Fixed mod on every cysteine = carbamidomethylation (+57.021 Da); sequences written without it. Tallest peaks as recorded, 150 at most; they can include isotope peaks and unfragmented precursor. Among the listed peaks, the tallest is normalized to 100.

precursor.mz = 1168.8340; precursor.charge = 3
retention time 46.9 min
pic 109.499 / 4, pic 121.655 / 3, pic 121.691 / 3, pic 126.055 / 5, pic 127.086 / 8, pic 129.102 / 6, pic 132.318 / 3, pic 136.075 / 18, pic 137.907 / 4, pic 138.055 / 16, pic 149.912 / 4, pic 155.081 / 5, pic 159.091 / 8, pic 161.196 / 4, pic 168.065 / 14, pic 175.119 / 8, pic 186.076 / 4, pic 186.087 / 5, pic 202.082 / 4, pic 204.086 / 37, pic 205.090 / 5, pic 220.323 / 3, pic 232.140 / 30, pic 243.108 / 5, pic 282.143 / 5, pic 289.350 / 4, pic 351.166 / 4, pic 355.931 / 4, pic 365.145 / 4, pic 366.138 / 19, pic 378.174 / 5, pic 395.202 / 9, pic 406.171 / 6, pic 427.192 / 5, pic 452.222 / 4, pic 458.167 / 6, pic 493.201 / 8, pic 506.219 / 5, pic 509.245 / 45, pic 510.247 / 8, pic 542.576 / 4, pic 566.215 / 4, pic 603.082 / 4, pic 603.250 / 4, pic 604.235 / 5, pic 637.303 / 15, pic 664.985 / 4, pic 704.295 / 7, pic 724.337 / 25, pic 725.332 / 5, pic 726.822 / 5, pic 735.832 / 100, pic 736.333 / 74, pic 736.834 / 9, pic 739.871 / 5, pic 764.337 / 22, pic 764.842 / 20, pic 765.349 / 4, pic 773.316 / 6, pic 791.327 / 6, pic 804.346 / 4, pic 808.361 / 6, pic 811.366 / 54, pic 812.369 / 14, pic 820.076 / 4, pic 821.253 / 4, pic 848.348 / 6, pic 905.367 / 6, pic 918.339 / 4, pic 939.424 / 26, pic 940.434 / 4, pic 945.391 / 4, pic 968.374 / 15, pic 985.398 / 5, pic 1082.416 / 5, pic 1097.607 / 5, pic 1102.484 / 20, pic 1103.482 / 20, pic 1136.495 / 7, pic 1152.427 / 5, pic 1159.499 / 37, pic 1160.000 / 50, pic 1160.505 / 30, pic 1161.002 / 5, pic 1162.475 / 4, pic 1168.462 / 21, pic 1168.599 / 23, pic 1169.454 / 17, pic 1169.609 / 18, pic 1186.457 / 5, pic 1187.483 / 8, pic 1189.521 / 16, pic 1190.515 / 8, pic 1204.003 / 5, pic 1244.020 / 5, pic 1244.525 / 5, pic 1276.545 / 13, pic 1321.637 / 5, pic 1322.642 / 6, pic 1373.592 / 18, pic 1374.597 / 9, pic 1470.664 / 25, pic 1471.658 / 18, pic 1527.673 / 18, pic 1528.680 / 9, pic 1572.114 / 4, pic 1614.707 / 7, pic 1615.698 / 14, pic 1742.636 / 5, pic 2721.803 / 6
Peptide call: QGGYSQSNYNSPGSGQNYSGPPSSYQSSQGGYGR via the M+1 peak
Confidence in the match: high, 90%
PTMs: none | Explained intensity: 70% | Backbone bonds with an ion: 22 of 33 | Protein match: Interleukin enhancer-binding factor 3 (ILF3, Q12906) | Location: 850-883 | Protein's organism: Homo sapiens | Measured neutral mass: 3503.480 Da (M+1 peak) | Order taken from the database: Q1-G2, Q6-Y9, N10-S11, P12-Y18
Annotation:
- internal PG-CO, 127.086
- imm. Y, 136.075
- internal PG, 155.081
- y1, 175.119
- b2, 186.087
- internal SN, 202.082
- y2, 232.140
- b3, 243.108
- internal PPS, 282.143
- internal SNY, 365.145
- y3-NH3, 378.174
- y3, 395.202
- b4, 406.171
- internal PGSGQ, 427.192
- y4, 452.222
- b5, 493.201
- y5, 509.245
- y5 isotope, 510.247
- b6-H2O, 603.250
- b6-NH3, 604.235
- y6, 637.303
- y7, 724.337
- y14-H2O 2+, 726.822
- y14 2+, 735.832
- y14 2+ isotope, 736.333
- y14 2+ 2nd isotope, 736.834
- y15 2+, 764.337
- y15 2+ isotope, 764.842
- y15 2+ 2nd isotope, 765.349
- y8, 811.366
- y8 isotope, 812.369
- y9, 939.424
- y9 isotope, 940.434
- b9-NH3, 968.374
- b9, 985.398
- b10-NH3, 1082.416
- y10, 1102.484
- y10 isotope, 1103.482
- y23 2+, 1159.499
- y23 2+ isotope, 1160.000
- y23 2+ 2nd isotope, 1160.505
- y23 2+ 3rd isotope, 1161.002
- precursor-H2O 3+, 1162.475
- b11, 1186.457
- y11, 1189.521
- y11 isotope, 1190.515
- y12, 1276.545
- y13, 1373.592
- y13 isotope, 1374.597
- y14, 1470.664
- y14 isotope, 1471.658
- y15, 1527.673
- y15 isotope, 1528.680
- y16, 1614.707
- y16 isotope, 1615.698

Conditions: The sample under study is from Homo sapiens. Proteolysis was carried out with trypsin. The peptide ions were fragmented by HCD.